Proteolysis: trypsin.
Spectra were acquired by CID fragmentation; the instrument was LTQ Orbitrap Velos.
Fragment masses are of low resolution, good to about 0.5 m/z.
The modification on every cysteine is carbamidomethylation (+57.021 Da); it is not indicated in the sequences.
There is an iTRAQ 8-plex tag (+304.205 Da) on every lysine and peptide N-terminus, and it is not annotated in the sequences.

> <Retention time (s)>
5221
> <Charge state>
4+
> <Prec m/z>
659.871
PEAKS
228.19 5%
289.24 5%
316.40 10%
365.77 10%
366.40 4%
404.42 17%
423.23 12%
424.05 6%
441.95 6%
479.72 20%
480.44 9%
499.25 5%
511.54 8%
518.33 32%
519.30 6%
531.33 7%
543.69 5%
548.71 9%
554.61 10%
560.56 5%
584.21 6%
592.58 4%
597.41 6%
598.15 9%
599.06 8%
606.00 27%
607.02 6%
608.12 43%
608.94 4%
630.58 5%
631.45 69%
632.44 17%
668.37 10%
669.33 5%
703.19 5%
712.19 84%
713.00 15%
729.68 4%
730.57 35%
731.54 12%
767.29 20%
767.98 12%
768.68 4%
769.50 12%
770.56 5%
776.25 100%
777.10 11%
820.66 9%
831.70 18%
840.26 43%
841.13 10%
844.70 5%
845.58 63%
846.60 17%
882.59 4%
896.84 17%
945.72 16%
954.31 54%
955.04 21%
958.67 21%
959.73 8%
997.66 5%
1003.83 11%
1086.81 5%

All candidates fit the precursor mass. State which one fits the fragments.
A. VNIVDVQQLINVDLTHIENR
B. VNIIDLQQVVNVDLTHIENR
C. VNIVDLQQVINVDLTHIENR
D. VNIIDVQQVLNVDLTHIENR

The answer is VNIVDLQQVINVDLTHIENR, option C. b and y ions matched in the spectrum: 23 for A, 17 for B, 26 for C and 22 for D.

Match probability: 99%
Annotated peaks:
y(2)+ 289.24
y(4)+ 531.33
y(5)+ 668.37
y(6)+ 769.50
y(7)+ 882.59
y(8)+ 997.66
y(10)++ 606.00
y(12)++ 712.19
y(13)++ 776.25
y(14)++ 840.26
y(15)++ 896.84
y(15)+++ 598.15
y(16)++ 954.31
y(17)++ 1003.83
b(1)+ 404.42
b(2)+ 518.33
b(3)+ 631.45
b(3)++ 316.40
b(4)+ 730.57
b(4)++ 365.77
b(5)+ 845.58
b(6)+ 958.67
b(7)+ 1086.81
b(8)++ 608.12
b(12)++ 820.66
b(2)+ 13C 519.30
b(3)+ 13C 632.44
y(5)+ 13C 669.33
b(4)+ 13C 731.54
y(6)+ 13C 770.56
b(5)+ 13C 846.60
b(6)+ 13C 959.73